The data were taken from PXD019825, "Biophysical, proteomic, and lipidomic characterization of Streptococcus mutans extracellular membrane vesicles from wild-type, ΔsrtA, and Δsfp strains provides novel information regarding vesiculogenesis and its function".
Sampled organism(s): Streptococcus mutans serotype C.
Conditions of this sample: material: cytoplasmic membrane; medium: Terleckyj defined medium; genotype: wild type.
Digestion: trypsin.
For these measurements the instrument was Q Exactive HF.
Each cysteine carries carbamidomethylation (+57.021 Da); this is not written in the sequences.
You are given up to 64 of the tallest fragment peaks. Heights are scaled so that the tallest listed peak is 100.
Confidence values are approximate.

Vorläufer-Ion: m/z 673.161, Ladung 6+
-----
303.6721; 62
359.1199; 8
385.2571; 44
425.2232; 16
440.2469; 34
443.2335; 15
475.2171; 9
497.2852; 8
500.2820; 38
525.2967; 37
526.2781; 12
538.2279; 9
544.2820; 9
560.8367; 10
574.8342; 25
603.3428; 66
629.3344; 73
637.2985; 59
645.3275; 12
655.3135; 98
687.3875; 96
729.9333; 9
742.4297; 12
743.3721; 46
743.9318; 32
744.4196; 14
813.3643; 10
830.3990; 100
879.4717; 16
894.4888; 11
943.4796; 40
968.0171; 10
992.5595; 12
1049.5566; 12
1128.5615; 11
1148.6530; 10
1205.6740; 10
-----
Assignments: 385.2571 y3, 500.2820 y4, 743.3721 y6, 830.3990 y7, 943.4796 y8, 1128.5615 y10, 629.3344 b5, 742.4297 b6, 879.4717 b7, 440.2469 b7(2+), 992.5595 b8, 525.2967 b9(2+), 1148.6530 b10, 574.8342 b10(2+), 1205.6740 b11, 603.3428 b11(2+), 687.3875 b13(2+), 743.9318 b14(2+), 813.3643 y7-17, 497.2852 b4-17, 359.1199 int(DNE)
Ranking:
1. RLFPDIHLGVGPAIQDGFYYDTDNEAGQISNEDLPR selected as M+1, more likely than not
2. RLFPDIHLGVGPAIQDGFYYDTDN(+0.98)EAGQISNEDLPR, less likely
3. RLFPDIHLGVGPAIQ(+0.98)DGFYYDTDNEAGQISNEDLPR, less likely
From protein: Threonine--tRNA ligase (thrS, Q8DT12) | Position in protein: 85-120 | Precursor neutral mass: 4032.922 Da (M+1 peak)